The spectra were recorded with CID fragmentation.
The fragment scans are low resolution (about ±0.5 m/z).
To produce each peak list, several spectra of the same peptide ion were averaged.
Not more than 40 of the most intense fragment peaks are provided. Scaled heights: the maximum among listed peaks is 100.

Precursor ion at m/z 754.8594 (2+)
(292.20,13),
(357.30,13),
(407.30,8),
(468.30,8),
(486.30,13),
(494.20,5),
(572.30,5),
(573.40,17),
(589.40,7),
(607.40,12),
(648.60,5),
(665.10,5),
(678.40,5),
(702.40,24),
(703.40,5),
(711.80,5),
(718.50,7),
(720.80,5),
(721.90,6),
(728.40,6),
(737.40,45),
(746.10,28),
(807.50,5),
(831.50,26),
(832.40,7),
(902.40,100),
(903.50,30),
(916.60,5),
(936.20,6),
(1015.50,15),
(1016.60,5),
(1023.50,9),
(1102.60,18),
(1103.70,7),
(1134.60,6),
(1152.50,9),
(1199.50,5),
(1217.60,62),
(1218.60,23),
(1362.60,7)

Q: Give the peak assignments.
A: 357.30 (y3 +PIK); 486.30 (y4 +E); 573.40 (y5 +S); 702.40 (y6 +E); 831.50 (y7 +E); 902.40 (y8 +A); 1015.50 (y9 +I); 1102.60 (y10 +S); 1217.60 (y11 +D); 292.20 (b2 +YQ); 494.20 (b4 +DS); 607.40 (b5 +I); 678.40 (b6 +A); 807.50 (b7 +E); 1023.50 (b9 +ES); 1152.50 (b10 +E); 1362.60 (b12 +PI); 468.30 (y4-H2O); 1199.50 (y11-H2O); 589.40 (b5-H2O); 1134.60 (b10-H2O); 746.10 (prec-H2O(2+)); 703.40 (y6 iso1); 832.40 (y7 iso1); 903.50 (y8 iso1); 1016.60 (y9 iso1); 1103.70 (y10 iso1); 1218.60 (y11 iso1)

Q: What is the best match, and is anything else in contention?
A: YQDSIAEESEPIK (high)

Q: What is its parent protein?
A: Uncharacterized protein C12G12.12 (SPAC12G12.12, Q09875), residues 20 to 32.